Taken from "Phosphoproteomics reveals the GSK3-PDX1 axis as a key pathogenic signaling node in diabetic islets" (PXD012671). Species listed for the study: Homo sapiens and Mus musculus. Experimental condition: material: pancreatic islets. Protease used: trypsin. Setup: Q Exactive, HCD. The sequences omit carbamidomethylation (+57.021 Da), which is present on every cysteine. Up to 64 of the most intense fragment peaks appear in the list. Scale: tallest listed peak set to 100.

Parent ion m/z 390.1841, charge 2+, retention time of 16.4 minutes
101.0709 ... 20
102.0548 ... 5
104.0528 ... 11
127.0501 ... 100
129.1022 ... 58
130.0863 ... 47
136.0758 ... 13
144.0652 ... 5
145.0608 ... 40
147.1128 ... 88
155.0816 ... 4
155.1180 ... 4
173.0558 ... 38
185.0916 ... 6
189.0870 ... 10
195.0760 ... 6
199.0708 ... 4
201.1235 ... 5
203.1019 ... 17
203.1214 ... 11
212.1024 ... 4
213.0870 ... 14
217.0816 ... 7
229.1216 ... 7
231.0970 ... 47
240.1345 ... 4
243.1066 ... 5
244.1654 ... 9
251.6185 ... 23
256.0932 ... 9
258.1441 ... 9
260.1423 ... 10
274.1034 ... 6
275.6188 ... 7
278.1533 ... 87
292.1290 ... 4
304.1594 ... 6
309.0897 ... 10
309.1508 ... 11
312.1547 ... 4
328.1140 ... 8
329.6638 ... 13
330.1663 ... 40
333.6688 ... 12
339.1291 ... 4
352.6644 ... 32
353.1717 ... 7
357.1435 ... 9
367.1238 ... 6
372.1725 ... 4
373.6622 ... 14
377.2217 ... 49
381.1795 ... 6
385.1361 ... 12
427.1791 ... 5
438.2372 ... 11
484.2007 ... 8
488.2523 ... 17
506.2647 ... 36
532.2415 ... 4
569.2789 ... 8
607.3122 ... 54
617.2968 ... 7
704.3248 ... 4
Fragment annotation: y1 (147.1128) | y2 (278.1533) | y1-H2O (129.1022) | y5 (607.3122) | y3 (377.2217) | internal TE (231.0970) | y1-NH3 (130.0863) | a2 (145.0608) | internal TEV (330.1663) | b2 (173.0558) | y4 (506.2647) | y6-H2O(2+) (352.6644) | internal TE-CO (203.1019) | y4-H2O (488.2523) | internal TE-H2O (213.0870) | b4-H2O (385.1361) | Imm-M (104.0528) | internal DT-CO (189.0870) | y2-H2O (260.1423) | b3-H2O (256.0932) | b5-H2O (484.2007) | internal DT (217.0816) | b3 (274.1034) | y5(2+) (304.1594) | precursor-H2O(2+) (381.1795) | Imm-E (102.0548) | internal TEV-H2O (312.1547) | internal DT-H2O (199.0708) | y6-H2O (704.3248)
Peptide call: GDTEVMK, probability 0.99
Mods: none
Formula: C31H54N8O13S
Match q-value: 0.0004
Protein: Chromogranin-A (CHGA, P10645)
Protein's organism: Homo sapiens
Residues the ladder does not order: G1-D2